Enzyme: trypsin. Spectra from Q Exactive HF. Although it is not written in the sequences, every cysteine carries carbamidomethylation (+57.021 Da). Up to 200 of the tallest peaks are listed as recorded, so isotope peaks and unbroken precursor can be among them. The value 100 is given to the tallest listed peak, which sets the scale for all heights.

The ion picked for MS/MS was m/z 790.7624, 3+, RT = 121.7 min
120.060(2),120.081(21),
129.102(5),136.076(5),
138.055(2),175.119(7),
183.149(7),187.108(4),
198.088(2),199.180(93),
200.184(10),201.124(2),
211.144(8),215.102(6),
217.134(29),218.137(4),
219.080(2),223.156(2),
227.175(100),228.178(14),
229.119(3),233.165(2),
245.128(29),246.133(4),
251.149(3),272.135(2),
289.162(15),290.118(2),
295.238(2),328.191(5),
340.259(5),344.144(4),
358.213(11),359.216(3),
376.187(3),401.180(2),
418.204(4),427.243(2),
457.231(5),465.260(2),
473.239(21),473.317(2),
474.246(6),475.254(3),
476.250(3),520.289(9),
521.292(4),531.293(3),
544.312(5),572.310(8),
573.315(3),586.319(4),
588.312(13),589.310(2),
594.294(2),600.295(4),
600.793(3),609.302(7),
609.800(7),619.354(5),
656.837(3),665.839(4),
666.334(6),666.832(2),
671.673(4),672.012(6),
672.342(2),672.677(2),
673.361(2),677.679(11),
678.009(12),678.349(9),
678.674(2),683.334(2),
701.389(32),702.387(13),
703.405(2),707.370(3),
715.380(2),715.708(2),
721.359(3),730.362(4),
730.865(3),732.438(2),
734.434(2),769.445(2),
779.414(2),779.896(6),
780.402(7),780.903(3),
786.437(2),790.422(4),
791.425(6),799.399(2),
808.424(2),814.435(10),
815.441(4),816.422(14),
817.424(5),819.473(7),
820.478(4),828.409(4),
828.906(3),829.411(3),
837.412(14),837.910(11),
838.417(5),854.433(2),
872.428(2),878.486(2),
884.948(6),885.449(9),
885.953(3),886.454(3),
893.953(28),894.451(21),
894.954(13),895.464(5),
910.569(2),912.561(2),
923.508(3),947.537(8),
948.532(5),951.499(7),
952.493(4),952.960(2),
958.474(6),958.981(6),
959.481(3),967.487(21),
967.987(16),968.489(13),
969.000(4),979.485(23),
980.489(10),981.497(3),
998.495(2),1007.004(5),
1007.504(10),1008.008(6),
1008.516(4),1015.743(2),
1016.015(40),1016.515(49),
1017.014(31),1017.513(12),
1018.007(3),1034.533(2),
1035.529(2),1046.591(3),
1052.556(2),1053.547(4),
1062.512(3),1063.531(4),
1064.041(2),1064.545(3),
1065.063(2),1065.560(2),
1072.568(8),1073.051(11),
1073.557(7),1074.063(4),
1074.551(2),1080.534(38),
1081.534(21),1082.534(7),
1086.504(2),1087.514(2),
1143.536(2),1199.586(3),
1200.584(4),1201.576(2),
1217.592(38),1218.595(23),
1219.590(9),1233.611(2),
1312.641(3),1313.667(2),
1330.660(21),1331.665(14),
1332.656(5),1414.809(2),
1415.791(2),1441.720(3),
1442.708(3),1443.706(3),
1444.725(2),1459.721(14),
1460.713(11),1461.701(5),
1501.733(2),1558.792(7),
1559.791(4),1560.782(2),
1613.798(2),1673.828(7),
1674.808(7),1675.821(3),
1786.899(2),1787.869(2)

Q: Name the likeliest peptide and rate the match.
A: LILPFLDVELHTYDLGIENR
Chance of being right: 0.99
Competing matches: none in contention

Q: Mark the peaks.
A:
  175.119 y1
  289.162 y2
  418.204 y3
  531.293 y4
  588.312 y5
  701.389 y6
  816.422 y7
  979.485 y8
  1080.534 y9
  1217.592 y10
  609.302 y10(2+)
  665.839 y11(2+)
  1459.721 y12
  730.362 y12(2+)
  1558.792 y13
  779.896 y13(2+)
  1673.828 y14
  837.412 y14(2+)
  1786.899 y15
  893.953 y15(2+)
  967.487 y16(2+)
  1016.015 y17(2+)
  677.679 y17(3+)
  227.175 b2
  340.259 b3
  272.135 y2-17
  401.180 y3-17
  799.399 y7-17
  1199.586 y10-18
  600.295 y10-18(2+)
  656.837 y11-18(2+)
  1441.720 y12-18
  721.359 y12-18(2+)
  828.409 y14-18(2+)
  884.948 y15-18(2+)
  958.474 y16-18(2+)
  1007.004 y17-18(2+)
  1007.504 y17-17(2+)
  199.180 a2
  183.149 internal LP-28
  187.108 internal DV-28
  201.124 internal LD-28
  211.144 internal LP
  215.102 internal DV
  217.134 internal PF-28
  223.156 internal LH-28
  229.119 internal LD
  245.128 internal PF
  251.149 internal LH
  344.144 internal DVE
  358.213 internal LPF
  376.187 internal FLD
  457.231 internal LDVE
  473.239 internal PFLD
  475.254 internal FLDV
  572.310 internal PFLDV
  120.081 Imm-F
  136.076 Imm-Y
  200.184 a2 isotope
  218.137 internal PF-28 isotope
  228.178 b2 isotope
  246.133 internal PF isotope
  359.216 internal LPF isotope
  474.246 internal PFLD isotope
  573.315 internal PFLDV isotope
  600.793 y10-18(2+) isotope
  609.800 y10(2+) isotope
  678.009 y17(3+) isotope
  678.349 y17(3+) 2nd isotope
  702.387 y6 isotope
  730.865 y12(2+) isotope
  780.402 y13(2+) isotope
  780.903 y13(2+) 2nd isotope
  817.424 y7 isotope
  828.906 y14-18(2+) isotope
  829.411 y14-18(2+) 2nd isotope
  837.910 y14(2+) isotope
  838.417 y14(2+) 2nd isotope
  885.449 y15-18(2+) isotope
  885.953 y15-18(2+) 2nd isotope
  886.454 y15-18(2+) 3rd isotope
  894.451 y15(2+) isotope
  894.954 y15(2+) 2nd isotope
  895.464 y15(2+) 3rd isotope
  958.981 y16-18(2+) isotope
  959.481 y16-18(2+) 2nd isotope
  967.987 y16(2+) isotope
  968.489 y16(2+) 2nd isotope
  980.489 y8 isotope
  981.497 y8 2nd isotope
  1008.008 y17-17(2+) isotope
  1008.516 y17-17(2+) 2nd isotope
  1016.515 y17(2+) isotope
  1017.014 y17(2+) 2nd isotope
  1017.513 y17(2+) 3rd isotope
  1081.534 y9 isotope
  1082.534 y9 2nd isotope
  1200.584 y10-18 isotope
  1218.595 y10 isotope
  1219.590 y10 2nd isotope
  1460.713 y12 isotope
  1559.791 y13 isotope
  1560.782 y13 2nd isotope